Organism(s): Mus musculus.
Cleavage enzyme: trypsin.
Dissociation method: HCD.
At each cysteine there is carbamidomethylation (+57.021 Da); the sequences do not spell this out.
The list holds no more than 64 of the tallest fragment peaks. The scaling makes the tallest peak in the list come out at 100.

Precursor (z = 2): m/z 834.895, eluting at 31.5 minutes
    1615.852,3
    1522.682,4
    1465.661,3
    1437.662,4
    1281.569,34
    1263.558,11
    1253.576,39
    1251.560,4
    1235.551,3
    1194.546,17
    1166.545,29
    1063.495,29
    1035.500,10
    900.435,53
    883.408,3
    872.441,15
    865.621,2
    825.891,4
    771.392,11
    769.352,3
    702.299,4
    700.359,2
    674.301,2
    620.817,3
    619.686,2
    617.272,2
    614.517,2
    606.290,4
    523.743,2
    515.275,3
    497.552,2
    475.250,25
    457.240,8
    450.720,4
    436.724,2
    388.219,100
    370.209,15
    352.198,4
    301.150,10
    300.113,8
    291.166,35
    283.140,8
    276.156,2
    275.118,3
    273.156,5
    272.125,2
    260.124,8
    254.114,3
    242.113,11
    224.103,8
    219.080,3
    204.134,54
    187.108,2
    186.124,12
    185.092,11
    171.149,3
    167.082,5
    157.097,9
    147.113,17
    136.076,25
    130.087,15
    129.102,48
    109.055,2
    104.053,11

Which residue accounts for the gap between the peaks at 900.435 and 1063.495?
The residue matching the gap of 163.060 is tyrosine (Y), residue mass 163.063.

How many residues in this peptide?
Peptide length = 15 residues.

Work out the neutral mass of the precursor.
The calculation (m/z − 1.00728) × 2 returns 1667.775 Da.

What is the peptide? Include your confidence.
VVCRANAEYMSPSGK (99%)

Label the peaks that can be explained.
  104.053 imm. M
  129.102 y1-H2O
  130.087 y1-NH3
  136.076 imm. Y
  147.113 y1
  157.097 int. SP-CO
  167.082 int. SP-H2O
  171.149 a2
  185.092 int. SP
  186.124 y2-H2O
  187.108 y2-NH3
  204.134 y2
  219.080 int. MS
  224.103 int. PSG-H2O
  242.113 int. PSG
  254.114 int. SPS-H2O
  272.125 int. SPS
  273.156 y3-H2O
  291.166 y3
  370.209 y4-H2O
  388.219 y4
  450.720 b8²⁺
  457.240 y5-H2O
  475.250 y5
  515.275 b4
  523.743 b9-NH3²⁺
  606.290 y6
  700.359 b6
  769.352 y7
  771.392 b7
  825.891 prec-H2O²⁺
  872.441 a8
  883.408 b8-NH3
  900.435 b8
  1035.500 a9
  1063.495 b9
  1166.545 a10
  1194.546 b10
  1253.576 a11
  1263.558 b11-H2O
  1281.569 b11
  1437.662 a13
  1465.661 b13
  1522.682 b14